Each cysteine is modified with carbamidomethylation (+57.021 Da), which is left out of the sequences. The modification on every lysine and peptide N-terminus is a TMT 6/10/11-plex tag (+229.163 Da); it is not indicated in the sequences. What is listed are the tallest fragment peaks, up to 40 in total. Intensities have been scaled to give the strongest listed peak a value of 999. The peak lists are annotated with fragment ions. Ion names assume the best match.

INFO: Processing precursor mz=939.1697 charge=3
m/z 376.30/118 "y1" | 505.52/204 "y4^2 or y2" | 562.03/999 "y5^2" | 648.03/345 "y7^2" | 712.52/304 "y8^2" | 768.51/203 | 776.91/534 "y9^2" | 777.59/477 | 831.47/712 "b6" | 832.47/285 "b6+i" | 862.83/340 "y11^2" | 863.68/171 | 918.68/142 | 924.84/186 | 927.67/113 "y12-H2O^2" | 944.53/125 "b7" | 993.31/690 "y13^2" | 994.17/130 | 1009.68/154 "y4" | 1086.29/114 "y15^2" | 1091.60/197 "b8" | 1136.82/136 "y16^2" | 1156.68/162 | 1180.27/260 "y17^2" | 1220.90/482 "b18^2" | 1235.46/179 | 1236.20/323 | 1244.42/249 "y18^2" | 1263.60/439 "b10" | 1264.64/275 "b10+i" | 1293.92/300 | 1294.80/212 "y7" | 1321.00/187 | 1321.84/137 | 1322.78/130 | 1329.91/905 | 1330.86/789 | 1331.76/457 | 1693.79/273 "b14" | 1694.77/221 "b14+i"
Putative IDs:
1) VQSTADIFGDEEGDLFKEK | 99%
Error: -0.8 ppm; Matched intensity: 61%; Bond coverage: 13 of 18; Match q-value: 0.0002; Observed mass: 2814.487 Da; Residues whose order the peaks leave open: A5-D6, G9-D10, G13-D14, F16-E18

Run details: The sample is from Homo sapiens. The digestion used trypsin. For these measurements the instrument was Orbitrap Fusion Lumos and fragmentation was done by CID. Low-resolution MS/MS; allow 0.5 m/z on fragment masses.